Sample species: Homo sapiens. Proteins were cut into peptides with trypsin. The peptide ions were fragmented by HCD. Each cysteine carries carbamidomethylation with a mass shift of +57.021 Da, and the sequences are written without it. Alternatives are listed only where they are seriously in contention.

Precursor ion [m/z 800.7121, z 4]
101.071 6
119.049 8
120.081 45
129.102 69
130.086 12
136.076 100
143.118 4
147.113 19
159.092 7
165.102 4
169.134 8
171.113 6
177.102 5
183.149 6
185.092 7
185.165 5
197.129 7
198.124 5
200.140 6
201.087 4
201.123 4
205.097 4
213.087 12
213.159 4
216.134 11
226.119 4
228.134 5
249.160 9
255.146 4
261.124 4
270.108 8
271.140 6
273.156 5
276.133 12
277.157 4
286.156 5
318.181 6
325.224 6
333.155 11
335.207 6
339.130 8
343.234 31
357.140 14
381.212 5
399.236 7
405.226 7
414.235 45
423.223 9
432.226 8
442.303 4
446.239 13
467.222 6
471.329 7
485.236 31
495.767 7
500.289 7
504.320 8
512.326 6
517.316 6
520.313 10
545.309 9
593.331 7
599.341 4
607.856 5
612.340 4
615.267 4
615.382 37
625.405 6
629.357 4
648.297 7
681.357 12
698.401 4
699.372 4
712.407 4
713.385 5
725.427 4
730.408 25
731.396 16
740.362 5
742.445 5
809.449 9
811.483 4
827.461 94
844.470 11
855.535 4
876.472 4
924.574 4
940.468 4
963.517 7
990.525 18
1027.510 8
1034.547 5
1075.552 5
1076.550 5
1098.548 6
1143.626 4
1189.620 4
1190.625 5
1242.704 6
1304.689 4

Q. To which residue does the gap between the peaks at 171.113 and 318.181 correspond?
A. The peaks are 147.068 apart, matching phenylalanine (F) with residue mass 147.068.

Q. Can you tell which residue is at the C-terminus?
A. It is lysine (K).

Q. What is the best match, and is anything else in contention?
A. LGFQVWLKNGVILSKLVNSLYPDGSKPVK, near certain

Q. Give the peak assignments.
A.
101.071  immonium Q
120.081  immonium F
129.102  y1-18
130.086  y1-17
136.076  immonium Y
143.118  a2
147.113  y1
159.092  immonium W
169.134  internal PV-28
171.113  b2
177.102  internal GF-28
185.092  internal PD-28
185.165  internal VI-28
197.129  internal PV
198.124  internal SK-18
200.140  internal QV-28
201.123  internal LS
205.097  internal GF
213.087  internal PD
213.159  internal VI
216.134  internal SK
228.134  internal QV
249.160  internal LY-28
255.146  internal GSK-18
261.124  internal YP
270.108  internal PDG
271.140  internal NGV
273.156  internal GSK
276.133  internal FQ
277.157  internal LY
286.156  internal VW
318.181  b3
325.224  y3-18
333.155  internal GFQ
343.234  y3
357.140  internal PDGS
399.236  internal VWL
405.226  y8-18^2+
414.235  y8^2+
432.226  internal GFQV
442.303  internal ILSK
446.239  b4
471.329  y4
485.236  internal PDGSK
495.767  y9^2+
517.316  a5
545.309  b5
615.382  y6
730.408  y7
809.449  y8-18
827.461  y8
844.470  b7
990.525  y9
1143.626  b10
1242.704  b11
1304.689  y12